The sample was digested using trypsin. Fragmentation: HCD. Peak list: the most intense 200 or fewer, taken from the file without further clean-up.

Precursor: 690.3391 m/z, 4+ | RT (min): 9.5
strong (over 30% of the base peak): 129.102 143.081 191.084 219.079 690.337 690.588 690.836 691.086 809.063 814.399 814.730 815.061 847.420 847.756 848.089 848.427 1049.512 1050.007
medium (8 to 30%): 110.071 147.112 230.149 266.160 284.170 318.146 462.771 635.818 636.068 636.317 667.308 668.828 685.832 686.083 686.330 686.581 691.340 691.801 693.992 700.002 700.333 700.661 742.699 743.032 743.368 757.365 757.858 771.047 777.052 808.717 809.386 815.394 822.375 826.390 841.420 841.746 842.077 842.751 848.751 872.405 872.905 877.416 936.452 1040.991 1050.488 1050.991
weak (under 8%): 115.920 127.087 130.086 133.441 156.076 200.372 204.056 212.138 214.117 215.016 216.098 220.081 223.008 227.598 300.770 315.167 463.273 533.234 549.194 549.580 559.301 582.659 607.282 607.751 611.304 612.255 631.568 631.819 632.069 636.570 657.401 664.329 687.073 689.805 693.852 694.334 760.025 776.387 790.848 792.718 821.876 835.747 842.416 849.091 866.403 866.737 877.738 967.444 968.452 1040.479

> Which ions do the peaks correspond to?
imm. H	110.07
y1-H2O+	129.10
y1-NH3+	130.09
y1+	147.11
a2+	191.08
int(TK-H2O)	212.14
int(VN)	214.12
int(NT)	216.10
b2+	219.08
b2+ isotope	220.08
int(TK)	230.15
y2-H2O+	266.16
y2+	284.17
int(VNT)	315.17
b3+	318.15
y7++	462.77
y7++ isotope	463.27
b5+	533.23
y21++++	635.82
y21++++ isotope	636.07
y21++++ 2nd isotope	636.32
y21++++ 3rd isotope	636.57
parent-H2O++++	685.83
parent-NH3++++	686.08
parent-NH3++++ isotope	686.33
parent-NH3++++ 2nd isotope	686.58
parent++++	690.34
parent++++ isotope	690.59
parent++++ 2nd isotope	690.84
parent++++ 3rd isotope	691.09
y17+++	700.00
y17+++ isotope	700.33
y18+++	742.70
y18+++ isotope	743.03
y18+++ 2nd isotope	743.37
y12++	757.37
y19+++	776.39
y20+++	814.40
y20+++ isotope	814.73
y20+++ 2nd isotope	815.06
y20+++ 3rd isotope	815.39
y13++	821.88
y21+++	847.42
y21+++ isotope	847.76
y21+++ 2nd isotope	848.09
y21+++ 3rd isotope	848.43
y14++	872.41
y14++ isotope	872.91
y15++	936.45
b17++	967.44
y17-NH3++	1040.99
y17++	1049.51
y17++ isotope	1050.01

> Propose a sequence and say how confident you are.
SMVNTKPEKTEEDSEEVREQKHK
How sure: confident, 99%